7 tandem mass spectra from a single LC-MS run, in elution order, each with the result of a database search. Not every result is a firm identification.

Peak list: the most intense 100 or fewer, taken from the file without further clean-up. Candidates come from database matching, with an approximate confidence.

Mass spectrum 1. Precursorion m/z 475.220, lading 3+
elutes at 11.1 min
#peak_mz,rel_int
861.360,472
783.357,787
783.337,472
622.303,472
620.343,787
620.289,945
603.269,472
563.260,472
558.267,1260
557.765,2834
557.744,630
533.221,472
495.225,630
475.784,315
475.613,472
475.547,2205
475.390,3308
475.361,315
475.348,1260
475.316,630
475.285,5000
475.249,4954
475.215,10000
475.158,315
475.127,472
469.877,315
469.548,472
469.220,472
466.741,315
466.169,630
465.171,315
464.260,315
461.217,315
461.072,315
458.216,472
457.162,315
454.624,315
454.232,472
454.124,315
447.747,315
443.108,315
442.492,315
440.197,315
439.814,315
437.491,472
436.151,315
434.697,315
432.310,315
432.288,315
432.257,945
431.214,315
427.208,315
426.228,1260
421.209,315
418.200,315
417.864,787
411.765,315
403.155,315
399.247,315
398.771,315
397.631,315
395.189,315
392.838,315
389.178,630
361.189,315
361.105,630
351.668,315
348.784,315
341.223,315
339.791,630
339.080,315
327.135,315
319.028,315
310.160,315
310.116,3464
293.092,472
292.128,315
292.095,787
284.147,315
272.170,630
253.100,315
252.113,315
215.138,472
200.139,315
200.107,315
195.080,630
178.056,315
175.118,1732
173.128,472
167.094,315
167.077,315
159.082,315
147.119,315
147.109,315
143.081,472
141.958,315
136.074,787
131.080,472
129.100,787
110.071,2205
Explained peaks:
H immonium: 110.071
Y immonium: 136.074
y1: 175.118
b4-H2O^2: 195.080
internal-GHG: 252.113
b3: 310.116
y11^3: 417.864
y11^3 M+1: 418.200
y4: 426.228
parent-H2O^3: 469.220
parent-NH3^3: 469.548
parent^3: 475.215
internal-PSFY: 495.225
y10^2: 557.765
y10^2 M+1: 558.267
y6-NH3: 603.269
y7: 783.357
b8: 861.360
Top hit: DGHPSFYGHGGHR (fair)

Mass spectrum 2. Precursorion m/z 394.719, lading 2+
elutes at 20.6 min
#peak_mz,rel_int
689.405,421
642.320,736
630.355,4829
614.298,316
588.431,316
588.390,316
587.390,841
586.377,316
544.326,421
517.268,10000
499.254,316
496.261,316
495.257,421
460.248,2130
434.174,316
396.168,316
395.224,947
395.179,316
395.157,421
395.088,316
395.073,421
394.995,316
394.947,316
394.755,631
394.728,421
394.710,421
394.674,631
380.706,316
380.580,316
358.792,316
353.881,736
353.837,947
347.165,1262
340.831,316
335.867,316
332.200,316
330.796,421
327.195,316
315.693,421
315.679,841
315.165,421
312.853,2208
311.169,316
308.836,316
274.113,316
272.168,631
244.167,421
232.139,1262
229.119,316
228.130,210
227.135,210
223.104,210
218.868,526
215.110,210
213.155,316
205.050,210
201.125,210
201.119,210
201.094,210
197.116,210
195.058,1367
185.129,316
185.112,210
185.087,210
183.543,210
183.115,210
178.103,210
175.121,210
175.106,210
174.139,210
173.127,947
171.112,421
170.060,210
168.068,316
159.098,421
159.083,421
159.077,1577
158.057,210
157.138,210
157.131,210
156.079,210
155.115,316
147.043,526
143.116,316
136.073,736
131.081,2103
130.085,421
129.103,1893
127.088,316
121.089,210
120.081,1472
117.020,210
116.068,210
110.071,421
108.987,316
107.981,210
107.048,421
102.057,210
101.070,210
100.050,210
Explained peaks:
a2: 131.081
internal-LG-CO: 143.116
internal-AL-CO: 157.131
b2: 159.077
internal-LG: 171.112
y1: 175.121
internal-AL: 185.129
y2-NH3: 215.110
y2: 232.139
a3: 244.167
b4-H2O: 311.169
y6^2: 315.679
y3: 347.165
y4: 460.248
y5-H2O: 499.254
y5: 517.268
y6: 630.355
Top hit: SALGLDGR (firm)
Order not fixed by the main ion series: S1-A2

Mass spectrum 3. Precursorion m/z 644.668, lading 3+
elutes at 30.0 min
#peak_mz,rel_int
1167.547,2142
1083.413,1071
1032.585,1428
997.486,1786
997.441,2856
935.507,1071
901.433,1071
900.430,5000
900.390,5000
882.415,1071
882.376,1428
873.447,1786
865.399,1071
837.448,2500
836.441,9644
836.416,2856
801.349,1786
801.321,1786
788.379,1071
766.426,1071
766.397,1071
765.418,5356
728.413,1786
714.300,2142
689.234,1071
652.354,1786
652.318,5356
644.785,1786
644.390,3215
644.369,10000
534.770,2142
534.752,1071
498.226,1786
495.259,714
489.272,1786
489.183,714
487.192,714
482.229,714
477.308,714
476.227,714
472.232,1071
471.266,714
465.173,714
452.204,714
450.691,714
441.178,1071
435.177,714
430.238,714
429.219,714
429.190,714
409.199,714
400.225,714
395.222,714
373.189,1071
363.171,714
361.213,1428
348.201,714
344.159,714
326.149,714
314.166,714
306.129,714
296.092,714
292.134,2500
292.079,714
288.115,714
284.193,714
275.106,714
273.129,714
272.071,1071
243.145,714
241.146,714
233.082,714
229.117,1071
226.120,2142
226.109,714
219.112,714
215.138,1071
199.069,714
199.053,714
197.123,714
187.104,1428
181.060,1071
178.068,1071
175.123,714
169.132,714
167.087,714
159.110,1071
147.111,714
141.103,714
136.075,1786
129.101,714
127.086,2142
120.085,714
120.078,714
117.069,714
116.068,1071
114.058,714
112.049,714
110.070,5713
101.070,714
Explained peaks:
Q immonium: 101.070
H immonium: 110.070
y1-H2O: 129.101
Y immonium: 136.075
y1: 147.111
a2: 159.110
b2: 187.104
internal-VAL: 284.193
y3: 361.213
y4-NH3: 472.232
y4: 489.272
y5: 652.318
y6: 765.418
y6 M+1: 766.426
y7: 836.441
y7 M+1: 837.448
y16^2: 873.447
b9-H2O: 882.376
b9: 900.390
y8: 935.507
b10: 997.441
y9: 1032.585
b12: 1167.547
Top hit: VSSSVHSTDPVALYQVDK (firm)
Order not fixed by the main ion series: V1-S2, S3-D9, V16-D17

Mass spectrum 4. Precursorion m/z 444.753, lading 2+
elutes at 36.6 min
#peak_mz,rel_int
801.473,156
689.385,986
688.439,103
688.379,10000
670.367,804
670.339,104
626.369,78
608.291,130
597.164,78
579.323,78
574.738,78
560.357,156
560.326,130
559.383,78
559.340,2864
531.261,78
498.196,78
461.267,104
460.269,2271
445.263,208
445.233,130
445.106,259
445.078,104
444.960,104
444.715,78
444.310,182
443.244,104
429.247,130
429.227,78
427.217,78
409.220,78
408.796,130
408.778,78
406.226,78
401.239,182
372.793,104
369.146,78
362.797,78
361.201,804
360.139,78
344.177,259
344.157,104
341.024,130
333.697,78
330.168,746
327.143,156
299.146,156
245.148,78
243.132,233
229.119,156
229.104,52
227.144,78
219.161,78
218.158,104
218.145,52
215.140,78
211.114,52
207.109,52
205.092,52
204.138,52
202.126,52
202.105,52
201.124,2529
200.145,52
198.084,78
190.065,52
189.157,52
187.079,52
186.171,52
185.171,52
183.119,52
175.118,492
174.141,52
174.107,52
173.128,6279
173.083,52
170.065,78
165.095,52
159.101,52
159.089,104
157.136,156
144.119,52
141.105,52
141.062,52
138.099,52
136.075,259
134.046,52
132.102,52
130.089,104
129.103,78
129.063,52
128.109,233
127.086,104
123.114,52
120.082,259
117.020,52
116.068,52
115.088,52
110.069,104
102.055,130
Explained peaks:
E immonium: 102.055
a2: 173.128
y1: 175.118
b2: 201.124
b2 M+1: 202.126
internal-EV: 229.119
b3: 330.168
y2-NH3: 344.177
y2: 361.201
y6^2: 401.239
y3: 460.269
y4: 559.340
y5-H2O: 670.367
y5: 688.379
y5 M+1: 689.385
y6: 801.473
Top hit: SLEVVWR (firm)
Order not fixed by the main ion series: none

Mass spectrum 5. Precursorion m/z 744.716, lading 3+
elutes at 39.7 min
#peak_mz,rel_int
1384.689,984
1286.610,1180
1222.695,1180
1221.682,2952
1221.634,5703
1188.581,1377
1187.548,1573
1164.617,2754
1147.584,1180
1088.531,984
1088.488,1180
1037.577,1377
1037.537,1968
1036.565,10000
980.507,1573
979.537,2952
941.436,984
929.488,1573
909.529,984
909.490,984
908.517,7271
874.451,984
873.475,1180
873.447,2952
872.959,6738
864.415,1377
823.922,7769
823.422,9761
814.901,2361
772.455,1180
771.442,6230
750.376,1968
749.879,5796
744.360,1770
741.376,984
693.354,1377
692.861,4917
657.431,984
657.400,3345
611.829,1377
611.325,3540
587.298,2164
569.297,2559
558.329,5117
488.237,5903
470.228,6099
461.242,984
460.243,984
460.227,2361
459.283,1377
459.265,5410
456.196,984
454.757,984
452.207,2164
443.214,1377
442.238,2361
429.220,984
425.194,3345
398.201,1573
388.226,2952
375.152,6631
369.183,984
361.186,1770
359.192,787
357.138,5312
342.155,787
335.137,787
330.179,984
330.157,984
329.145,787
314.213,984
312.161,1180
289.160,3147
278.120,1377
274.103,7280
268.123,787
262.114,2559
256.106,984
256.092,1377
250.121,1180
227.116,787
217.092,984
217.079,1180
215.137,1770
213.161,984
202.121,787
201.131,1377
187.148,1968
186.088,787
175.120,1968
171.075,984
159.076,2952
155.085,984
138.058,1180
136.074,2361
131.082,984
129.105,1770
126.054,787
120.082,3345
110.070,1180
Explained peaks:
H immonium: 110.070
F immonium: 120.082
a2: 131.082
Y immonium: 136.074
b2: 159.076
y1: 175.120
internal-GQ: 186.088
internal-LV: 213.161
internal-TL: 215.137
internal-DT: 217.079
b3-H2O: 256.092
b3: 274.103
y2: 289.160
internal-NYG: 335.137
b4-H2O: 357.138
internal-VFN: 361.186
b4: 375.152
y3: 388.226
y4-NH3: 442.238
y8^2: 454.757
y4: 459.265
b5-H2O: 470.228
b5: 488.237
y5: 558.329
b6-H2O: 569.297
b6: 587.298
y12^2: 611.325
y12^2 M+1: 611.829
y6: 657.400
y13^2: 692.861
y14-NH3^2: 741.376
y14^2: 749.879
y14^2 M+1: 750.376
y7: 771.442
y15-NH3^2: 814.901
y15^2: 823.422
y15^2 M+1: 823.922
y16^2: 872.959
y8: 908.517
y17^2: 929.488
y9: 979.537
y10: 1036.565
y19^2: 1037.537
y10 M+1: 1037.577
y11-NH3: 1147.584
y11: 1164.617
y12: 1221.634
y13: 1384.689
Top hit: TGDTLVFNYGQGAHNVVAVNR (firm)
Order not fixed by the main ion series: T1-G2

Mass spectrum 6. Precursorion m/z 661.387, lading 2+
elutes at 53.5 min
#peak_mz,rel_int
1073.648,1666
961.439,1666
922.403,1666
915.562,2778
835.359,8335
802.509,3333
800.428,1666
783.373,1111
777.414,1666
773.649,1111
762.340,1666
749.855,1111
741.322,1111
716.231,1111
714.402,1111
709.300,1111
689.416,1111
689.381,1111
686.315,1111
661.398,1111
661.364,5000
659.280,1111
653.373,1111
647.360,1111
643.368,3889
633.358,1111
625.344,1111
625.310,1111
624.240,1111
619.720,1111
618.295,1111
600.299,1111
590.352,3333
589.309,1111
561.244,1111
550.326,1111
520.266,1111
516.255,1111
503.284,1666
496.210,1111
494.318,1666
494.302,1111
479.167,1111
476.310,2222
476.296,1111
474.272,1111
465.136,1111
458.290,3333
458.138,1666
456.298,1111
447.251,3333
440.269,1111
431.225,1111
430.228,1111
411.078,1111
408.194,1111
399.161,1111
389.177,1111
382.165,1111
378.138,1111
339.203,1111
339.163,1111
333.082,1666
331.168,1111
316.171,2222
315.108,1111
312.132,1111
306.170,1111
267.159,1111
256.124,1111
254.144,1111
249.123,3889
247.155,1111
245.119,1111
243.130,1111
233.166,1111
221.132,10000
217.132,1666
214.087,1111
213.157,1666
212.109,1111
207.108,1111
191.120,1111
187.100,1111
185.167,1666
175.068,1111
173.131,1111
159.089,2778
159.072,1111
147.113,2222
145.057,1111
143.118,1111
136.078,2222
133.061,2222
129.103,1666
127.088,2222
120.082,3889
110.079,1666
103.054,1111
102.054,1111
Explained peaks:
F immonium: 120.082
y1-H2O: 129.103
y1: 147.113
a2: 221.132
b2: 249.123
b4-H2O: 389.177
y9^2: 458.290
b5: 520.266
y6: 590.352
b6: 633.358
y7: 689.416
b7-H2O: 714.402
y8: 802.509
y11: 1073.648
Top hit: TFASLIVSSGVIK (good)
Order not fixed by the main ion series: T1-F2, A3-S4, S8-I12

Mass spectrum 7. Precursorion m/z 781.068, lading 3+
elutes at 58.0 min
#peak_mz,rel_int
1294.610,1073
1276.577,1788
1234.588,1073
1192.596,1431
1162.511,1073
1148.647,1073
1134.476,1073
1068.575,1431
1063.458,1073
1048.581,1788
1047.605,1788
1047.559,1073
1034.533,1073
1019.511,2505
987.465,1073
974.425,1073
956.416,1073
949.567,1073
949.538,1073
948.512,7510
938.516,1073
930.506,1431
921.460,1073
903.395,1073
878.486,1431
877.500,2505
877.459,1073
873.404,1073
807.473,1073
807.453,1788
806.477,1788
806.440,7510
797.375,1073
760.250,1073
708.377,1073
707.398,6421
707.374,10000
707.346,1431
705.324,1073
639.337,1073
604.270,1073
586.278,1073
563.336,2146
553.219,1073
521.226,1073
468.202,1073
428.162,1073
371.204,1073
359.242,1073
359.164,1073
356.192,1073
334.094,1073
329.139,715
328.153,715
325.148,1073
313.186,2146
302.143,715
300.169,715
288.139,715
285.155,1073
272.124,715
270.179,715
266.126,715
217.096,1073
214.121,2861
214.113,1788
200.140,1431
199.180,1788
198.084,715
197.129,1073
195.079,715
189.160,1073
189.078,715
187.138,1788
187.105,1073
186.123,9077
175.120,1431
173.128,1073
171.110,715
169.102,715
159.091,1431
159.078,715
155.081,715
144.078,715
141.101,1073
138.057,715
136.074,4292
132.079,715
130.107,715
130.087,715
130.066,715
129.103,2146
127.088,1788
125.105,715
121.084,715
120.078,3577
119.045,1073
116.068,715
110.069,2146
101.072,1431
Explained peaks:
F immonium: 120.078
F immonium M+1: 121.084
y1: 175.120
a2: 186.123
b2: 214.121
internal-VDG: 272.124
b3: 313.186
y3: 359.242
b5-NH3: 468.202
y5: 563.336
y7: 707.374
y7 M+1: 708.377
y8: 806.440
y9: 877.500
y10-H2O: 930.506
y10: 948.512
y11: 1047.605
y12: 1148.647
b13-H2O: 1276.577
b13: 1294.610
Top hit: NVVDGSTTFNSATVAAVGSGFLAR (good)
Order not fixed by the main ion series: N1-V2, D4-A12, G18-S19, G20-F21, L22-A23

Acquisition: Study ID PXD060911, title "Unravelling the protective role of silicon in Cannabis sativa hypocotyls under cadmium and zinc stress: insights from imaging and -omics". The sample derives from Cannabis sativa. The study asks how cadmium and zinc stress affect bast fibre formation in young hemp hypocotyls, and whether silicon protects against them. Plants were grown as control, silicon alone, cadmium, cadmium plus silicon, zinc, and zinc plus silicon, with 4 biological replicates each. Hypocotyl cell wall proteins were extracted in fractions and analysed by proteomics alongside microscopy. Experimental condition: material: hypocotyl; treatment: cadmium + silicon. enzyme=trypsin. The measurements used TripleTOF 6600 as the mass spectrometer and CID for fragmentation.